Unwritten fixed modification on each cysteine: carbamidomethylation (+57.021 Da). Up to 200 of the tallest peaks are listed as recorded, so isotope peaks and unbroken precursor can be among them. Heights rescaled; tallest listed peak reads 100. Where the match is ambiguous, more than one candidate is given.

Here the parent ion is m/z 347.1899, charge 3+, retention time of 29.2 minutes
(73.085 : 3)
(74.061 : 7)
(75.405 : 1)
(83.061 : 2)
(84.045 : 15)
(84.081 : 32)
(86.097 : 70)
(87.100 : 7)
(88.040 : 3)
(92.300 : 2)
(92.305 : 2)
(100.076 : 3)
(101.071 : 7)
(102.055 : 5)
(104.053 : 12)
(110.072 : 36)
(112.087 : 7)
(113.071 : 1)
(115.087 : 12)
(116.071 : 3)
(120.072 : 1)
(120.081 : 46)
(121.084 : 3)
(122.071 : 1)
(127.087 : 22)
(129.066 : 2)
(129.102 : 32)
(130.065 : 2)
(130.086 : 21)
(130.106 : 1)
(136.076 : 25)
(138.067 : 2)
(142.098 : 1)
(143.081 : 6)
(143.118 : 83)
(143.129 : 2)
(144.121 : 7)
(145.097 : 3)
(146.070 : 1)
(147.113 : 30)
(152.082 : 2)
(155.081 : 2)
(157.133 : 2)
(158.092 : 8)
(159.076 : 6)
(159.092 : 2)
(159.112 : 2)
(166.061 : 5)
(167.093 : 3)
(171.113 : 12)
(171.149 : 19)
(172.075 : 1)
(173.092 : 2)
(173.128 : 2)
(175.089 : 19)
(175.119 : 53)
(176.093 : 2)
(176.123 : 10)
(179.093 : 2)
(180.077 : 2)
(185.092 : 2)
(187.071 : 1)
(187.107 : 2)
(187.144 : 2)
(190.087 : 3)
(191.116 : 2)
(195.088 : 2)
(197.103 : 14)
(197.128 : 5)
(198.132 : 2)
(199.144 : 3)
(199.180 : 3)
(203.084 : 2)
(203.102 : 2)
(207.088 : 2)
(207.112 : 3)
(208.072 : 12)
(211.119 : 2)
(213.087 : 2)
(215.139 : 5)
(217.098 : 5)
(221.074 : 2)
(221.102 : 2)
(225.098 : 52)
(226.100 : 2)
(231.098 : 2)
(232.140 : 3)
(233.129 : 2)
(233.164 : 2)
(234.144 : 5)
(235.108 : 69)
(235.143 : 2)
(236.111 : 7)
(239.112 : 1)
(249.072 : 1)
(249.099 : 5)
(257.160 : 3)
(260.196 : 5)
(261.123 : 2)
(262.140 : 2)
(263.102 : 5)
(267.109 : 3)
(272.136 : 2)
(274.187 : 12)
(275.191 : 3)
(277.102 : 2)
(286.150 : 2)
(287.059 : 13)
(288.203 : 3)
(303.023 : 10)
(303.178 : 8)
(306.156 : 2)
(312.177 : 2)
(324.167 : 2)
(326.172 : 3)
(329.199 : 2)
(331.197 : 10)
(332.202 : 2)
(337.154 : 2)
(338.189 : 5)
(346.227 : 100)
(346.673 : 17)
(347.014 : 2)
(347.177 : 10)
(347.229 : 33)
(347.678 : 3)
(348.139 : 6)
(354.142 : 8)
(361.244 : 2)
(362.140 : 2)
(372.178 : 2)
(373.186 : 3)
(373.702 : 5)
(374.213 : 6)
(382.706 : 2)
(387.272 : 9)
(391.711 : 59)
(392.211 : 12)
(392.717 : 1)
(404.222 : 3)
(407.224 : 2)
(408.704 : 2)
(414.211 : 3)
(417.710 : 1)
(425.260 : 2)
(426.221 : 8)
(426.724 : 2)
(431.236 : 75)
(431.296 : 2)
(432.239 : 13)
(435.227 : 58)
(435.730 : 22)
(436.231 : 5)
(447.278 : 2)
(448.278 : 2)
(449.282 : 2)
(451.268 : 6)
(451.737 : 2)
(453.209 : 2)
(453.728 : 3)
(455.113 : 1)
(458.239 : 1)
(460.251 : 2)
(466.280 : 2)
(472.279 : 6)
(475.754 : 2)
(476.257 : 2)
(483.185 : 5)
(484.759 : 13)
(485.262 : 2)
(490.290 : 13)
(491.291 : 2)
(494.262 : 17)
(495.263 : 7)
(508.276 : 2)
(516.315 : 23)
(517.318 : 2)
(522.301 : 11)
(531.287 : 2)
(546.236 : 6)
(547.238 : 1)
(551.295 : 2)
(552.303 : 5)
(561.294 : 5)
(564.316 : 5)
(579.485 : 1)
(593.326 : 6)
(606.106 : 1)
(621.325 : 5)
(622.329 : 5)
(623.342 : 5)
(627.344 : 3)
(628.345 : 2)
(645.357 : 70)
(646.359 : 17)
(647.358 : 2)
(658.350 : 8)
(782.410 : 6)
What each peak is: 175.119: y1 | 274.187: y2 | 387.272: y3 | 516.315: y4 | 645.357: y5 | 782.410: y6 | 391.711: y6++ | 435.227: y7++ | 484.759: y8++ | 171.113: b2 | 158.092: y1-NH3 | 257.160: y2-NH3 | 627.344: y5-H2O | 382.706: y6-H2O++ | 426.221: y7-H2O++ | 475.754: y8-H2O++ | 143.118: a2 | 306.156: VSH-H2O internal | 324.167: VSH internal | 354.142: SHE internal | 372.178: EEI internal | 453.209: VSHE internal | 483.185: SHEE internal | 84.045: immonium E-H2O | 86.097: immonium L/I | 102.055: immonium E | 110.072: immonium H | 112.087: immonium R-NH3 | 87.100: immonium L/I isotope | 144.121: a2 isotope | 176.123: y1 isotope | 275.191: y2 isotope | 392.211: y6++ isotope | 392.717: y6++ 2nd isotope | 426.724: y7-H2O++ isotope | 435.730: y7++ isotope | 436.231: y7++ 2nd isotope | 476.257: y8-H2O++ isotope | 485.262: y8++ isotope | 517.318: y4 isotope | 628.345: y5-H2O isotope | 646.359: y5 isotope | 647.358: y5 2nd isotope
Assignment: AVSHEEIVR
Match probability: 0.99
Not ruled out: none in contention
Chemical formula: C44H74N14O15; Precursor mass error: +2.0 ppm; Explained intensity: 38%; Bonds covered: 8 of 8; Species: Mus musculus; Stretches of unproven order: none

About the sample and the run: Organism: Mus musculus. Experimental condition: strain: CT26; tumor type: colorectal cancer; extract: membrane-enriched fraction. Digestion: trypsin. Instrument: Q Exactive, HCD.